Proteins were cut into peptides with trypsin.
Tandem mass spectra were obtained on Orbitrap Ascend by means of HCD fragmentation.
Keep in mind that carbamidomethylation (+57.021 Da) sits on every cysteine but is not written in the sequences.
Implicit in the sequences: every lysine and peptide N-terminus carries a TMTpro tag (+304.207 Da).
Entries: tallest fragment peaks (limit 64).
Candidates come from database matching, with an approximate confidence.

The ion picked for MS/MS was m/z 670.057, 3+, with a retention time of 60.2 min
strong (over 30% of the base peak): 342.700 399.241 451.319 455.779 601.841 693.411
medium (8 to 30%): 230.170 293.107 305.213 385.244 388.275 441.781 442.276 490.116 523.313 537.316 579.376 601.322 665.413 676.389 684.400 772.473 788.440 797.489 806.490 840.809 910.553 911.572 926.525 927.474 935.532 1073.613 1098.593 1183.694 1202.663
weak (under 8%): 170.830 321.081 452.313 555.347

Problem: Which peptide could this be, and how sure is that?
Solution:
1. HLEIIYEINQK (confidence 0.99)

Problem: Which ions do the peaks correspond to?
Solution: intact tag 305.213, b3++ 342.700, b4++ 399.241, b1 442.276, y1 451.319, b5++ 455.779, b6++ 537.316, b2 555.347, y2 579.376, b7++ 601.841, y3-NH3 676.389, b3 684.400, y3 693.411, b4 797.489, y4 806.490, b5 910.553, y5 935.532, b6 1073.613, y6 1098.593, b7 1202.663

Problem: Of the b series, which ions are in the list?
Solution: b1, b2, b3, b4, b5, b6 and b7.

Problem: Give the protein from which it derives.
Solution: Glycogen phosphorylase, liver form (PYGL, P06737, Homo sapiens), residues 400 to 410.

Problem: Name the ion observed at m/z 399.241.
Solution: The annotation at m/z 399.241 is b4++, which stands for the first 4 residues (HLEI), charge 2+.